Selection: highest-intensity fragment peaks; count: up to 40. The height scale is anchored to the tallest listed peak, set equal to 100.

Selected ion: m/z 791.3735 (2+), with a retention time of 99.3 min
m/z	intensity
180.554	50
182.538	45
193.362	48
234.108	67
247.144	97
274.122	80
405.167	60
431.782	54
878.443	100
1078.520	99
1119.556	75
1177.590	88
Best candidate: IC[+57.0215]MVAEGSADIYPR
How sure: probable, 90%
Modifications: carbamidomethylation on C2
Explained intensity: 50%
Cleavages seen: 4 of 13
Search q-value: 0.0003
From protein: 3'(2'),5'-bisphosphate nucleotidase CysQ (cysQ, O66669)
Location: 188-201
Species: Aquifex aeolicus
Observed mass: 1580.732 Da
Assignments:
274.122 b(2)
405.167 b(3)
878.443 y(8)
1078.520 y(10)
1177.590 y(11)

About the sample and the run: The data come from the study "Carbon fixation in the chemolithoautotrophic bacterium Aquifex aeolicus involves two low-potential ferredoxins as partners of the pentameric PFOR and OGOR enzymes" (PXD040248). The sample originates from Aquifex aeolicus. Cells lysed, total soluble and membrane proteins solubilised in 5% SDS, trypsin digested on S-Trap micro columns; nano-LC C18 (EASY-spray) on Q Exactive Plus, top-10 data-dependent acquisition, Proteome Discoverer/Sequest search. Recorded for this sample: strain: VF5; material: cells; medium: SME mineral medium with H2/CO2 and thiosulfate; time: late exponential phase; extract: soluble fraction. Proteins were proteolysed with trypsin. The spectra were recorded with HCD fragmentation.